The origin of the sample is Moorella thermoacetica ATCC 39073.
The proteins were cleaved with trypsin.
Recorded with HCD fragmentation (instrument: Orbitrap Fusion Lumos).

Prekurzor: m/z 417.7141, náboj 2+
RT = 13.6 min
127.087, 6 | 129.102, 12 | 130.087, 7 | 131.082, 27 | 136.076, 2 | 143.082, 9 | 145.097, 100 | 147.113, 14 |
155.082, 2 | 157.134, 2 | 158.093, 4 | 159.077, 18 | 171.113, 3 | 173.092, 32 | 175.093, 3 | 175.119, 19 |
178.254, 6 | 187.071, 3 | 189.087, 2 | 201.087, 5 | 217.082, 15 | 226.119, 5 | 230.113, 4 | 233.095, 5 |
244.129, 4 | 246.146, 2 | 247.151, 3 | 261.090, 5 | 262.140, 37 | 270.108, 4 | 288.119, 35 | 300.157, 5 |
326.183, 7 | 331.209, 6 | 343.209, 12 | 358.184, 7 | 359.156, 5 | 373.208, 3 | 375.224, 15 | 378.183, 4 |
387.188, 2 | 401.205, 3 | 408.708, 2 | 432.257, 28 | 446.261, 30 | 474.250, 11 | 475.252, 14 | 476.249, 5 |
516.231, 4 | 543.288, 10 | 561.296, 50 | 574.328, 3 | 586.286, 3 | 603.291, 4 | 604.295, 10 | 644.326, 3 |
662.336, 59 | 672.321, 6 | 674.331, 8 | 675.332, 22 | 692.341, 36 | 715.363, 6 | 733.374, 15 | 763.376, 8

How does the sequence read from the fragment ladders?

The neutral mass is 833.414 Da for the 2+ precursor at m/z 417.7141.

y series, C-terminal residue first, counted from water plus a proton (19.018):
y1 147.113: +128.095 = K
y2 262.140: +115.027 = D
y3 375.224: +113.084 = L/I
y4 446.261: +71.037 = A
y6 662.336: +216.075 = perhaps D + T, or E + S (order unknown)
y7 733.374: +71.038 = A
The last y ion falls 101.05 short of MH+, which corresponds to T

Putting the steps together: TA[gap 216.075]ALDK. This is not a full sequence. Any L could be I.

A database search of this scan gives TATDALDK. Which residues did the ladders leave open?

TD accounts for the 216.075 gap (calc. 216.075).
Total: 833.413 Da calculated, 833.414 Da from the precursor.

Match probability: 99%
Peak assignments: [(129.102, "y(1)-H2O"), (130.087, "y(1)-NH3"), (145.097, "a(2)"), (147.113, "y(1)"), (155.082, "b(2)-H2O"), (173.092, "b(2)"), (187.071, "internal-DA"), (189.087, "internal-TD-CO"), (217.082, "internal-TD"), (244.129, "y(2)-H2O"), (246.146, "a(3)"), (262.140, "y(2)"), (270.108, "internal-ATD-H2O"), (288.119, "internal-ATD"), (300.157, "internal-DAL"), (358.184, "y(7)-H2O²⁺"), (375.224, "y(3)"), (401.205, "internal-TDAL"), (408.708, "prec-H2O²⁺"), (446.261, "y(4)"), (644.326, "y(6)-H2O"), (662.336, "y(6)"), (715.363, "y(7)-H2O"), (733.374, "y(7)")]
Likely also present: SAAEMPAR (2+, m/z 416.70): b(2) 159.077, y(1) 175.119, b(3) 230.113, y(3) 343.209, b(4) 359.156, y(4) 474.250, y(5) 603.291, y(6) 674.331